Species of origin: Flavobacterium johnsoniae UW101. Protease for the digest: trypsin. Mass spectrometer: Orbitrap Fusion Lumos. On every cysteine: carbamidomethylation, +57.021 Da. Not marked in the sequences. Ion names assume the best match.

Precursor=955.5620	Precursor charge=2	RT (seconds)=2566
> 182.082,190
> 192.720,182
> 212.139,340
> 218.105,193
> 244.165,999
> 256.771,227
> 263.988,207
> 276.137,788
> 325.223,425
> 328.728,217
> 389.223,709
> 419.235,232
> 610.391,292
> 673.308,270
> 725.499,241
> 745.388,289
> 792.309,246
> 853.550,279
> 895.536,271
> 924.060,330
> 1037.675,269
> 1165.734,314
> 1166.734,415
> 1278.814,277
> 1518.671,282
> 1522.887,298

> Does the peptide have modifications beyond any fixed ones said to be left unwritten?
Yes, the peptide bears oxidation on M1.

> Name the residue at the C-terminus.
K = lysine.

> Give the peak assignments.
y_2 244.17; b_2 276.14; b_3 389.22; b_3-CH4SO 325.22; y_11 13C 1166.73; b_2-CH4SO 212.14; y_11 1165.73; b_6 745.39; y_8 853.55; y_12 1278.81; y_10 1037.68; y_7 725.50

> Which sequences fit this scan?
M(ox)KIQDIQAIQLLLAAPK, probability 0.99

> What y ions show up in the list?
y2, y7, y8, y10, y11 and y12.